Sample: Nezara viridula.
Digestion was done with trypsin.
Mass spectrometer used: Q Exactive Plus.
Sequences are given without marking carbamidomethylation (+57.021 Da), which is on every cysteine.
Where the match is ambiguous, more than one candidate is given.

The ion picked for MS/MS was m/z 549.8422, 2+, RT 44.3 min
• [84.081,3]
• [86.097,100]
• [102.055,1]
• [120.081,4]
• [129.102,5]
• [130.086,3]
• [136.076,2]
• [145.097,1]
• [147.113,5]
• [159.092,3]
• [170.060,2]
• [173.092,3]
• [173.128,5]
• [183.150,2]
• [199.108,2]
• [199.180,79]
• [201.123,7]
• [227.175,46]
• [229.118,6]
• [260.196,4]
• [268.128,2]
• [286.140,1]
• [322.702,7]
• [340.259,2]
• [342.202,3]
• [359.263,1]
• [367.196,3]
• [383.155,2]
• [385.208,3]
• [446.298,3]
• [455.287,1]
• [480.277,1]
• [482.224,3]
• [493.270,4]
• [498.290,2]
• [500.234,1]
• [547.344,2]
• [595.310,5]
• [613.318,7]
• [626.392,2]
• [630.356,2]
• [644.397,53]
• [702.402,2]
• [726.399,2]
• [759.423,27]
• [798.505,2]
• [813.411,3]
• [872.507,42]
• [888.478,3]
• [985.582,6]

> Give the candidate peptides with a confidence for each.
LLIDPTSVLK
How sure: confident, 99%

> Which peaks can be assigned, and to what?
* 86.097 = imm L/I
* 199.180 = a2
* 644.397 = y6
* 227.175 = b2
* 872.507 = y8
* 759.423 = y7
* 201.123 = internal ID-CO
* 322.702 = y6^2
* 985.582 = y9
* 229.118 = internal ID
* 147.113 = y1
* 129.102 = y1-H2O
* 260.196 = y2
* 446.298 = y4
* 342.202 = internal LID
* 385.208 = internal PTSV
* 130.086 = y1-NH3
* 84.081 = imm K-NH3
* 498.290 = internal PTSVL
* 547.344 = y5
* 340.259 = b3
* 199.108 = internal PT
* 626.392 = y6-H2O
* 268.128 = internal PTS-H2O
* 359.263 = y3
* 286.140 = internal PTS
* 455.287 = b4

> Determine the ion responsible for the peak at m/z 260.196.
m/z: 260.196 | Ion: y2 | Description: the last 2 residues (LK), charge 1+

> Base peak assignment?
Peak m/z 86.097 -> imm L/I: the immonium ion of leucine or isoleucine.

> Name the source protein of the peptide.
leucine--tRNA ligase (NEZAVI_LOCUS14433, A0A9P0HPD2), residues 1130 to 1139.

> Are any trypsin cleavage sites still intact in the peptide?
It has none.